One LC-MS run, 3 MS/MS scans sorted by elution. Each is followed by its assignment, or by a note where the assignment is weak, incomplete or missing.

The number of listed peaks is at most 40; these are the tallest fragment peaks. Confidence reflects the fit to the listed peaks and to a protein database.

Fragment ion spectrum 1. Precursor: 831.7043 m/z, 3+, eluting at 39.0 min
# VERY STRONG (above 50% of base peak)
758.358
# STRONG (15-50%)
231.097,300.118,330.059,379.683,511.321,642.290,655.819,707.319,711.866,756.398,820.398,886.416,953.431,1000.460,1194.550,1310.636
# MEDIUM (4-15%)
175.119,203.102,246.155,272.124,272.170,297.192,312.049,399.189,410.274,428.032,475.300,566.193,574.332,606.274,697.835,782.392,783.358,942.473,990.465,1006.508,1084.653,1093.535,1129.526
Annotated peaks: none made
Proposed peptide: no confident match

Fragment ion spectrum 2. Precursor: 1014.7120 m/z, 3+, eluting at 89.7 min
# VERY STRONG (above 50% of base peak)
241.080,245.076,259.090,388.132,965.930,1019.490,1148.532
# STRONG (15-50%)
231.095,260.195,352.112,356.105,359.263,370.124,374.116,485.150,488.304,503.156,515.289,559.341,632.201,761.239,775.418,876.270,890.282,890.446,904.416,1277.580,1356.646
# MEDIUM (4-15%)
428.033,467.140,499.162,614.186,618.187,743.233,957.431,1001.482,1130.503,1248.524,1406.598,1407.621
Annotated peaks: a2 at 231.095, b2-H2O at 241.080, internal ED at 245.076, b2 at 259.090, y2 at 260.195, b3-H2O at 356.105, y3 at 359.263, internal EEE-H2O at 370.124, b3 at 374.116, internal EEE at 388.132, b4-H2O at 485.150, y4 at 488.304, b4 at 503.156, y5 at 559.341, b5-H2O at 614.186, b5 at 632.201, b6-H2O at 743.233, b6 at 761.239, y7 at 775.418, b7 at 890.282, y8 at 890.446, y9-H2O at 1001.482, y9 at 1019.490, y10-H2O at 1130.503, y10 at 1148.532, y11 at 1277.580, y12 at 1406.598
Proposed peptide: EEDEEEEEDDEEEEEEEDSQ[Deamidated]AEVLK
Match confidence: 0.98

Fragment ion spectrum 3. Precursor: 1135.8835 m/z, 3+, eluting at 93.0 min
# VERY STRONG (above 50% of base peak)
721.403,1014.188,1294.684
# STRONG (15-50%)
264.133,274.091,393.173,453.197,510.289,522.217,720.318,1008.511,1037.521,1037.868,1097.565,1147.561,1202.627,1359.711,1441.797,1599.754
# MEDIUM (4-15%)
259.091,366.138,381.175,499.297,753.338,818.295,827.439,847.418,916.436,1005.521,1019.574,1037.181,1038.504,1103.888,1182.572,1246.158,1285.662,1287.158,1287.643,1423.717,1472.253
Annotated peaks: internal PPEE at 453.197, y10 2+ at 510.289, b7-H2O at 720.318, y14 2+ at 721.403, y16 2+ at 827.439, y20 2+ at 1005.521, y10 at 1019.574, y26-H3PO4 2+ at 1285.662, y14 at 1441.797
Proposed peptide: TPSPPEEPSPLPS[Phospho]PTASPN[Deamidated]HTLAPASPAPARPR
Match confidence: 0.60

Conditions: Organisms in this study: Macaca mulatta and Rattus norvegicus. Conditions of this sample: material: dorsolateral prefrontal cortex; time: 7 years of age; age group: young; extract: heat-stable fraction, TiO2 phosphopeptide enrichment. The digest was prepared with trypsin. Data acquired on Q Exactive.